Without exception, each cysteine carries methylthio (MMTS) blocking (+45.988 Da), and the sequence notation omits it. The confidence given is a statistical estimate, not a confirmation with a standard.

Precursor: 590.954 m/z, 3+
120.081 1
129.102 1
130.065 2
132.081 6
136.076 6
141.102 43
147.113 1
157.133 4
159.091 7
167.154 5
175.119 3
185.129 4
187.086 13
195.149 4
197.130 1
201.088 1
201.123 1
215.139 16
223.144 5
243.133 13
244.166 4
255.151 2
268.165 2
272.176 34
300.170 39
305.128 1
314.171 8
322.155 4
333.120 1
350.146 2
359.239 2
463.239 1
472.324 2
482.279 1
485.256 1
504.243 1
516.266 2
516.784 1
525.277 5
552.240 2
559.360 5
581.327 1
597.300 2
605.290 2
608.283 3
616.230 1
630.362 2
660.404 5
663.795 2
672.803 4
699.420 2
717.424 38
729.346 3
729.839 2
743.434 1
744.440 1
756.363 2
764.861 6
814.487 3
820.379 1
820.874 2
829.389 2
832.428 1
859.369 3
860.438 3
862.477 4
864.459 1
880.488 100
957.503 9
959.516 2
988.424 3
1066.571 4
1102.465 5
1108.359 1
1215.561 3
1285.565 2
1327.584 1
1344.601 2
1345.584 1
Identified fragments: y1-H2O = 129.102; y1 = 147.113; a2 = 215.139; b2 = 243.133; y2 = 244.166; b3 = 314.171; y4 = 482.279; y5 = 597.300; y10 2+ = 608.283; y11-H2O 2+ = 663.795; y11 2+ = 672.803; y12 2+ = 729.346; y13 2+ = 764.861; y14-H2O 2+ = 820.379; y14-NH3 2+ = 820.874; y14 2+ = 829.389; y7 = 859.369; y8 = 988.424; y9 = 1102.465; y10 = 1215.561; y11-NH3 = 1327.584; y11 = 1344.601
Best candidate: LEALELNECIDHTPK
Match confidence: very strong, 99%
Modifications: only the fixed ones; Molecular formula: C75H123N19O26S2; Monoisotopic mass: 1769.8328 Da; Matched intensity: 18%; Backbone bonds with an ion: 12 of 14; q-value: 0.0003; Taxon: Rattus norvegicus; Precursor neutral mass: 1769.840 Da

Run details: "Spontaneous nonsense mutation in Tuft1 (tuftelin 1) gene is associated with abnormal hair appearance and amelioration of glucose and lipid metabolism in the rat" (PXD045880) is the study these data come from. The sample was prepared from Rattus norvegicus. Digestion enzyme: trypsin. Instrument = Orbitrap Exploris 480; fragmentation = HCD.